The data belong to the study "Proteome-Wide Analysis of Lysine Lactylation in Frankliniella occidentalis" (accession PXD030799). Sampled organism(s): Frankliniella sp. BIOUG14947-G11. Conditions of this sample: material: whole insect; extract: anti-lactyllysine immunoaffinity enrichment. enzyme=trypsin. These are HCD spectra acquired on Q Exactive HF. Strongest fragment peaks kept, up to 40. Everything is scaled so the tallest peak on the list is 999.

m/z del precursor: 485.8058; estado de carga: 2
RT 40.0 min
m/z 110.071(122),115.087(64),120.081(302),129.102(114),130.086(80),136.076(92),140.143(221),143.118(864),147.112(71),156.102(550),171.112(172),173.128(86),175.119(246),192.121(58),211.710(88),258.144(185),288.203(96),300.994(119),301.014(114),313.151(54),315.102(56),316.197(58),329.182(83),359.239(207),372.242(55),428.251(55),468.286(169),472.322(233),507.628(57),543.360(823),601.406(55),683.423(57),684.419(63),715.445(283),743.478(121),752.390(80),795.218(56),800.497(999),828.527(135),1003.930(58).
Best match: GIGK(lac)AIALR
Certainty: very likely, 90%
Modified residues: lactylation on K4
Elemental formula: C43H79N13O12
Error: -0.1 ppm
Share of listed intensity explained: 56%
Bond coverage: 7 of 8
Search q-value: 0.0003
Neutral mass: 969.597 Da
Ion assignments:
a2 143.118
b2 171.112
y1 175.119
internal GK(lac) 258.144
y2 288.203
internal GK(lac)A 329.182
y3 359.239
y6(2+) 372.242
b4 428.251
y4 472.322
y5 543.360
y6 743.478
y7 800.497